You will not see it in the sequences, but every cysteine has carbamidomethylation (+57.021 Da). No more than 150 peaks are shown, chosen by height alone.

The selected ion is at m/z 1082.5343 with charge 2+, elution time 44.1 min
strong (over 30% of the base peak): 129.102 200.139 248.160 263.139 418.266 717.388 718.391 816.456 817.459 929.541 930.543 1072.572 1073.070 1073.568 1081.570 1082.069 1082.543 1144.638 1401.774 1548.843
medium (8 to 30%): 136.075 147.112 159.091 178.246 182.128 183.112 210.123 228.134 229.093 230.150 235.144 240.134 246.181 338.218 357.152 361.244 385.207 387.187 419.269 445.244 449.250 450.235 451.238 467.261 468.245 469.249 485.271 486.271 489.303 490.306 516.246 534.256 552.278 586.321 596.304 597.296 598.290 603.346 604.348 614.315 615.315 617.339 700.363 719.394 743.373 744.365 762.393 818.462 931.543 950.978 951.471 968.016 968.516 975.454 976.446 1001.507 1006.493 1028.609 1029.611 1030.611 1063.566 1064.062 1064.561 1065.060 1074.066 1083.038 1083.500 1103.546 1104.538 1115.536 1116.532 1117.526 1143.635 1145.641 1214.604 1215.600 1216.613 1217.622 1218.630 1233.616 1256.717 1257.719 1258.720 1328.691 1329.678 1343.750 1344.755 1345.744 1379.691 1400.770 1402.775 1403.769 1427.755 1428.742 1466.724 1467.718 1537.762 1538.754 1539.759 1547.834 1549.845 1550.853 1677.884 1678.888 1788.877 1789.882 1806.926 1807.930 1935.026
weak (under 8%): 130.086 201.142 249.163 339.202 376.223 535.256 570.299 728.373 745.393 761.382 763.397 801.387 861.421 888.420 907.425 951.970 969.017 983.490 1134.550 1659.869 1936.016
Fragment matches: -
Suggested sequence: unassigned
Observed mass: 2163.054 Da

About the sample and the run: The sample comes from Prevotella intermedia ATCC 25611 = DSM 20706. Experimental condition: strain: ATCC 25611; medium: brain-heart infusion and tryptic soy broth with hemin, vitamin K and cysteine; time: 24 h growth. Peptides were generated by digestion with trypsin. Fragment spectra were generated by HCD and measured on Orbitrap Fusion Lumos.